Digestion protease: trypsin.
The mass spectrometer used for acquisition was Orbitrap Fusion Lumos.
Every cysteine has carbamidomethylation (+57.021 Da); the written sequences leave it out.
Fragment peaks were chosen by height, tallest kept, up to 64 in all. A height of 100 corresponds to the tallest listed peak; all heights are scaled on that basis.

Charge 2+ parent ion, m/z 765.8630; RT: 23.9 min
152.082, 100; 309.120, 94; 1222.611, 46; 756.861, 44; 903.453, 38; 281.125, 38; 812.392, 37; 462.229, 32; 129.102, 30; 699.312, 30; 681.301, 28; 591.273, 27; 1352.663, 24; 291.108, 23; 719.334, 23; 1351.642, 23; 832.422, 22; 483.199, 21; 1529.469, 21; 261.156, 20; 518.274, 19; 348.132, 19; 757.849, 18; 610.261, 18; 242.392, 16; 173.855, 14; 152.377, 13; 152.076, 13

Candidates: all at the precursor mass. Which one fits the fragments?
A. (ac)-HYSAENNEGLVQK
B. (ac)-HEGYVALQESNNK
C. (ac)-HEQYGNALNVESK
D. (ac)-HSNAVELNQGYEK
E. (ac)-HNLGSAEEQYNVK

B
Matched b and y ion counts: 1 for A, 11 for B, 3 for C, 1 for D and 1 for E.

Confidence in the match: 0.85
Interpreted peaks:
129.102 → y1-H2O
152.082 → a1
261.156 → y2
281.125 → a2
291.108 → b2-H2O
309.120 → b2
348.132 → b3-H2O
462.229 → y4
591.273 → y5
610.261 → b5-H2O
681.301 → b6-H2O
699.312 → b6
719.334 → y6
756.861 → parent-H2O²⁺
812.392 → b7
832.422 → y7
903.453 → y8
1222.611 → y11
1351.642 → y12